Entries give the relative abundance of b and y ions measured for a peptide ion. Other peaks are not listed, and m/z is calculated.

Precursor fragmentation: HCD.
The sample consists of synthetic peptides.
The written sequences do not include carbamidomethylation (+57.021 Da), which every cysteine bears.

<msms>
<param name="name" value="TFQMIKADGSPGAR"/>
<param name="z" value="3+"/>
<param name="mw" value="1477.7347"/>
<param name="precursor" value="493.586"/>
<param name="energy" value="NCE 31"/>
<mz>175.119 200.619 244.135 249.123 303.178 377.182 400.230 429.725 486.267 487.262 508.222 544.284 551.787 615.817 659.311 689.351 730.348 858.443 971.527</mz>
<abundance>29 35 3 41 15 18 68 71 32 12 6 50 59 100 47 21 85 47 18</abundance>
<ion>"y1" "y4 2+" "y5 2+" "b2" "y3" "b3" "y4" "y9 2+" "y10 2+" "y5" "b4" "y6" "y11 2+" "y12 2+" "y7" "y13 2+" "y8" "y9" "y10"</ion>
</msms>

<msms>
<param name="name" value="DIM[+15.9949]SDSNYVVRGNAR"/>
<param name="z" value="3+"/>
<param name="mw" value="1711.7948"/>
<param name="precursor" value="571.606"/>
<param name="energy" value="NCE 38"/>
<mz>175.119 229.118 287.164 336.699 376.154 386.233 417.220 467.764 524.786 568.302 625.815 669.331 734.330 742.849</mz>
<abundance>18 21 3 6 6 8 14 12 10 100 28 82 4 13</abundance>
<ion>"y1" "b2" "y5 2+" "y6 2+" "b3" "y7 2+" "y4" "y8 2+" "y9 2+" "y10 2+" "y11 2+" "y12 2+" "b13 2+" "y13 2+"</ion>
</msms>

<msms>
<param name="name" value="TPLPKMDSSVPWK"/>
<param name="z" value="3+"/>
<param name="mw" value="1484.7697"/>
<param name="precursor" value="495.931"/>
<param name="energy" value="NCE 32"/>
<mz>147.113 199.108 215.626 312.192 333.192 409.245 430.245 479.239 529.313 539.273 587.800 616.345 644.342 668.380 692.868 703.377 783.407 818.404 870.439 949.445 957.471 1056.539 1077.540 1174.593</mz>
<abundance>22 16 5 7 13 2 84 1 7 18 100 6 20 2 9 15 2 17 1 31 4 3 8 9</abundance>
<ion>"y1" "b2" "y3 2+" "b3" "y2" "b4" "y3" "b9 2+" "y4" "y9 2+" "y10 2+" "y5" "y11 2+" "b6" "y12 2+" "y6" "b7" "y7" "b8" "y8" "b9" "b10" "y9" "y10"</ion>
</msms>

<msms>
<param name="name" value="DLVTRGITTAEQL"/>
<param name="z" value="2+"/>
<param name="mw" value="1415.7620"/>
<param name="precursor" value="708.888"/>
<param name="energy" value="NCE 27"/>
<mz>132.102 229.118 260.160 328.187 389.203 460.240 514.790 545.299 561.288 579.312 585.336 642.357 643.341 662.336 755.441 856.489 957.536 1028.573 1089.590 1157.616 1285.675</mz>
<abundance>23 27 44 8 5 5 10 5 8 16 6 5 12 12 45 29 36 60 10 100 12</abundance>
<ion>"y1" "b2" "y2" "b3" "y3" "y4" "b10 2+" "y10 2+" "y5" "b11 2+" "b5" "b6" "b12 2+" "y6" "b7" "b8" "b9" "b10" "y10" "b11" "b12"</ion>
</msms>

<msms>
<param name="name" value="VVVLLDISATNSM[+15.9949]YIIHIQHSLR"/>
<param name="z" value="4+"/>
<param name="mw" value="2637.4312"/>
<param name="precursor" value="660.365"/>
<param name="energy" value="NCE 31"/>
<mz>175.119 199.144 298.213 411.297 445.751 502.293 639.408 640.353 713.885 753.437 757.401 814.422 864.946 890.495 900.465 943.981 1000.523 1003.580 1058.036 1114.578 1116.664 1279.727</mz>
<abundance>18 100 46 18 19 11 11 44 18 18 32 28 40 46 25 68 26 32 19 11 11 9</abundance>
<ion>"y1" "b2" "b3" "b4" "y7 2+" "y8 2+" "b6" "y5" "y11 2+" "y6" "y12 2+" "y13 2+" "y14 2+" "y7" "y15 2+" "y16 2+" "y17 2+" "y8" "y18 2+" "y19 2+" "y9" "y10"</ion>
</msms>

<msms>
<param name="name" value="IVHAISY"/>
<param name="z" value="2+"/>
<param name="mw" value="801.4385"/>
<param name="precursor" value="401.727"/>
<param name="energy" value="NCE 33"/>
<mz>182.081 213.160 269.113 350.219 421.256 534.340 590.293 621.372 689.362</mz>
<abundance>100 2 36 87 84 15 2 7 1</abundance>
<ion>"y1" "b2" "y2" "b3" "b4" "b5" "y5" "b6" "y6"</ion>
</msms>

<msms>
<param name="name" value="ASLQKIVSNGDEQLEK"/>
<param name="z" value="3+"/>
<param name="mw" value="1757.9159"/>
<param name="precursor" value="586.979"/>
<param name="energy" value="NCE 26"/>
<mz>147.113 159.076 272.160 276.155 370.737 381.187 389.239 400.219 414.253 466.720 499.785 510.236 517.298 528.314 557.299 559.770 641.398 646.341 680.359 740.466 744.389 761.368 800.931 818.389 827.499 844.447 932.432 1019.464 1118.532 1231.616</mz>
<abundance>27 53 7 17 3 2 16 12 2 9 3 12 10 17 5 5 66 35 67 37 85 31 100 81 15 45 35 65 19 12</abundance>
<ion>"y1" "b2" "b3" "y2" "b7 2+" "y6 2+" "y3" "b4" "b8 2+" "y8 2+" "b10 2+" "y9 2+" "y4" "b5" "b11 2+" "y10 2+" "b6" "y5" "y12 2+" "b7" "y13 2+" "y6" "y14 2+" "y7" "b8" "y15 2+" "y8" "y9" "y10" "y11"</ion>
</msms>

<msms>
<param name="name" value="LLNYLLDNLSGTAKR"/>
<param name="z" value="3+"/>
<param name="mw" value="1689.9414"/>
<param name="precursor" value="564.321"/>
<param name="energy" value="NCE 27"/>
<mz>175.119 227.175 310.180 341.218 423.743 481.257 504.282 532.320 537.799 594.341 617.366 619.352 675.872 732.436 732.894 789.436 846.479 961.506 1074.590 1187.674</mz>
<abundance>2 22 2 9 3 8 5 5 24 33 2 13 28 3 100 16 5 8 6 2</abundance>
<ion>"y1" "b2" "y6 2+" "b3" "y8 2+" "y9 2+" "b4" "y5" "y10 2+" "y11 2+" "b5" "y6" "y12 2+" "y7" "y13 2+" "y14 2+" "y8" "y9" "y10" "y11"</ion>
</msms>

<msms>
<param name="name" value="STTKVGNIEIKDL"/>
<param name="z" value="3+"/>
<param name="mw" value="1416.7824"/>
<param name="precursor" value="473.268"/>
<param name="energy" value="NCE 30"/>
<mz>132.102 189.087 247.129 365.721 375.224 401.227 418.230 488.308 517.298 564.835 574.320 615.359 617.350 643.851 665.882 688.362 730.435 801.446 901.499 1000.567</mz>
<abundance>52 63 24 10 100 4 6 92 18 18 18 62 71 10 16 72 14 12 19 23</abundance>
<ion>"y1" "b2" "y2" "y6 2+" "y3" "b8 2+" "b4" "y4" "b5" "y10 2+" "b6" "y11 2+" "y5" "b12 2+" "y12 2+" "b7" "y6" "b8" "y8" "y9"</ion>
</msms>

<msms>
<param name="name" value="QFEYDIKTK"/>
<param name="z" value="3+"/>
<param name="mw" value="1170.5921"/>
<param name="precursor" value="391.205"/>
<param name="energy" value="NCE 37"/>
<mz>147.113 188.631 245.173 248.160 276.134 302.687 376.255 384.219 405.177 489.340 604.366 767.430</mz>
<abundance>33 1 19 100 3 4 87 4 3 28 27 4</abundance>
<ion>"y1" "y3 2+" "y4 2+" "y2" "b2" "y5 2+" "y3" "y6 2+" "b3" "y4" "y5" "y6"</ion>
</msms>

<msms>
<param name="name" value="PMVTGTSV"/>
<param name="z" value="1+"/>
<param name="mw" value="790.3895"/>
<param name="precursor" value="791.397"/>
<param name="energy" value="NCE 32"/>
<mz>205.118 229.101 306.166 328.169 363.187 429.217 464.235 486.238 563.304 587.286 674.318 694.344</mz>
<abundance>9 100 5 53 2 21 15 10 6 9 5 1</abundance>
<ion>"y2" "b2" "y3" "b3" "y4" "b4" "y5" "b5" "y6" "b6" "b7" "y7"</ion>
</msms>

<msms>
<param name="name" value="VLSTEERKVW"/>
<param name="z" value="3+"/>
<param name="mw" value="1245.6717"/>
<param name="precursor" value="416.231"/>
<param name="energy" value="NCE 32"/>
<mz>205.097 213.160 294.684 304.166 359.206 423.727 472.264 474.251 517.767 574.309 588.362 717.404 846.447 943.521 947.495 1034.526</mz>
<abundance>58 17 5 13 7 7 12 42 100 31 11 31 58 5 30 23</abundance>
<ion>"y1" "b2" "y4 2+" "y2" "y5 2+" "y6 2+" "b8 2+" "y7 2+" "y8 2+" "y9 2+" "y4" "y5" "y6" "b8" "y7" "y8"</ion>
</msms>